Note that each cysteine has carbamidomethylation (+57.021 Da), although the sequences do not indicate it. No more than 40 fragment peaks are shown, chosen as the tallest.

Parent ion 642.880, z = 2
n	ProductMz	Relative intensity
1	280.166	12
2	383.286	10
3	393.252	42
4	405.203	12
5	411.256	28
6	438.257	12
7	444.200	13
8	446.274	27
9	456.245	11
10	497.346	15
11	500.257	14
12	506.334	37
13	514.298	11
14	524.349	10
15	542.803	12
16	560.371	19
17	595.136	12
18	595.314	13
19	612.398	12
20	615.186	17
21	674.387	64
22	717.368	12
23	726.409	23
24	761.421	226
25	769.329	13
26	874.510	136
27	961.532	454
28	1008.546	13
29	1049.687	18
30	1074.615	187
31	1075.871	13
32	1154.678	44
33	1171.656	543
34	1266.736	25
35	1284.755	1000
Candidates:
- LPISISDIVTAR, 0.99
Calculated monoisotopic mass: 1283.7449 Da | Matched intensity: 89% | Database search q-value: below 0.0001
Marked peaks:
parent: 1284.76
y11: 1171.66
y9: 961.53
y7: 761.42
y10: 1074.62
y8: 874.51
y6: 674.39
b4-H2O: 393.25
b5-H2O: 506.33
b4: 411.26
y4: 446.27
b7: 726.41
b5: 524.35

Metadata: The sample was taken from Phytophthora nicotianae. Experimental condition: material: zoospore flagella membrane fraction; time: zoospore stage; medium: V8 liquid medium, then 2% water agar for 7 days, zoospores released in water; extract: membrane-enriched (Mem-PER), SDS-PAGE gel band in-gel tryptic digest. Cleaved with trypsin. Acquisition was done on timsTOF Pro.